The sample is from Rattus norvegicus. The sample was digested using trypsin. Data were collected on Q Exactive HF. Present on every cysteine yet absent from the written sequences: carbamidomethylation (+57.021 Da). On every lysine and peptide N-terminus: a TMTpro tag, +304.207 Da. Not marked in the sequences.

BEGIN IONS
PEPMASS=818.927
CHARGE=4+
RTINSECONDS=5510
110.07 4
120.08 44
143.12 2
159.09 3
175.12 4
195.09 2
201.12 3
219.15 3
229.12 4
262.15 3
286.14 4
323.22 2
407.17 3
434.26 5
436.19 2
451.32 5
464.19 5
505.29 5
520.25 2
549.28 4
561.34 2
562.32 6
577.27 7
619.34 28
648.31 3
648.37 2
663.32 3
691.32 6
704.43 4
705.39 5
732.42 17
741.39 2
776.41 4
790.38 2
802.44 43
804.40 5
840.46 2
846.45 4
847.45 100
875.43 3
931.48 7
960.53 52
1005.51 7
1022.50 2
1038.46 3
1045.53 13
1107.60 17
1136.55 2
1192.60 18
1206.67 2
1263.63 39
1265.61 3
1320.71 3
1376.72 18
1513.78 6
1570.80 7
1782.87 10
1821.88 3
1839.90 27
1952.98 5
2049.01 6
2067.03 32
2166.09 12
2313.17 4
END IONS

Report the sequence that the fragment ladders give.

A precursor at m/z 818.927 with charge 4+ means a neutral mass of 3271.679 Da.

y series, C-terminal end first, starting from the mass of water plus a proton (19.018):
y1 175.12: +156.10 = R
y2 262.15: +87.03 = S
y ion 561.34: +299.19 = a gap that this step does not resolve
y ion 648.37: +87.03 = S
y ion 705.39: +57.02 = G
y ion 802.44: +97.05 = P
y ion 931.48: +129.04 = E
y ion 1045.53: +114.05 = N
y ion 1192.60: +147.07 = F
y ion 1263.63: +71.03 = A
y ion 1376.72: +113.09 = L/I
y ion 1513.78: +137.06 = H
y ion 1570.80: +57.02 = G
y ion 1782.87: +212.07 = a gap that may be D + P (this step gives no order)
y ion 1839.90: +57.03 = G
y ion 1952.98: +113.08 = L/I
y ion 2067.03: +114.05 = perhaps N, or G + G
y ion 2166.09: +99.06 = V
y ion 2313.17: +147.08 = F
Subtracting the last y ion from MH+: 959.52 = a gap that this step does not resolve

For the b series, read from the N-terminus and start from a proton (1.007):
b1 434.26: +433.25 = E with the terminal +304.21
b2 505.29: +71.03 = A
b3 562.32: +57.03 = G
b4 619.34: +57.02 = G
b5 732.42: +113.08 = L/I
b6 847.45: +115.03 = D
b7 960.53: +113.08 = L/I
b8 1107.60: +147.07 = F
b9 1206.67: +99.07 = V
b ion 1320.71: +114.04 = perhaps N, or G + G

These singly charged ions give only part of the sequence: EAGGLDLFV[114.04 Da]LG[212.07 Da]GHLAFNEPGS[299.19 Da]SR. L stands for leucine or isoleucine, which have the same mass.

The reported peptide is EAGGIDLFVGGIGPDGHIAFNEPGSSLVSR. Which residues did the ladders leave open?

Gap 114.04 -> GG (114.043)
Gap 212.07 -> PD (212.080)
Gap 299.19 -> SLV (299.185)
Its calculated mass is 3271.680 Da, and the precursor gives 3271.679.

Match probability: 0.99
Labelled peaks: {"imm(H)": 110.07, "imm(F)": 120.08, "y1": 175.12, "GH internal": 195.09, "SL internal": 201.12, "ID internal": 229.12, "y2": 262.15, "PDGH internal": 407.17, "b1": 434.26, "b2": 505.29, "PDGHI internal": 520.25, "y5": 561.34, "b3": 562.32, "b4": 619.34, "y6": 648.37, "a5": 704.43, "y7": 705.39, "b5": 732.42, "y8": 802.44, "b6": 847.45, "y9": 931.48, "b7": 960.53, "y20²⁺": 1005.51, "y10": 1045.53, "b8": 1107.60, "y11": 1192.60, "b9": 1206.67, "y12": 1263.63, "b11": 1320.71, "y13": 1376.72, "y14": 1513.78, "y15": 1570.80, "y17": 1782.87, "y18-H2O": 1821.88, "y18": 1839.90, "y19": 1952.98, "y21-H2O": 2049.01, "y21": 2067.03, "y22": 2166.09, "y23": 2313.17}